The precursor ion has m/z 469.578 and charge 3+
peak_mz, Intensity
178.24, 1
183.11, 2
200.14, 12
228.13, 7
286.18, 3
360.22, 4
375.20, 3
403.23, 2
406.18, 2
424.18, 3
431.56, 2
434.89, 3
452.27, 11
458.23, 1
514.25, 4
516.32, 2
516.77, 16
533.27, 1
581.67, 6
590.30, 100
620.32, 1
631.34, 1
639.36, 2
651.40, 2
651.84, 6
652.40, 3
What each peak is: 403.23: y3, 516.32: y4, 631.34: y5, 516.77: y9^2+, 590.30: y10^2+, 431.56: y11^3+, 228.13: b2, 375.20: b3, 200.14: a2
Best match: NLFGRGMDIERV, probable
Formula: C60H99N19O18S | Calculated monoisotopic mass: 1405.7136 Da | Explained intensity: 72% | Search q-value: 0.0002 | Order not shown by the fragments: G4-M7, E10-V12

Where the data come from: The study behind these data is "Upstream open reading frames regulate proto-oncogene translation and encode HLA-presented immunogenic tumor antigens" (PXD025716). The sample was prepared from Homo sapiens. Sample conditions: material: CD34-enriched hematopoietic progenitor cells from mobilized blood; clinical group: benign (no hematological malignancy); extract: HLA class I peptides (W6/32 immunoaffinity); method: nano-LC-MS/MS, Orbitrap Fusion Lumos, CID, positive. Digestion protocol: none (no protease). Fragment ions were generated by CID.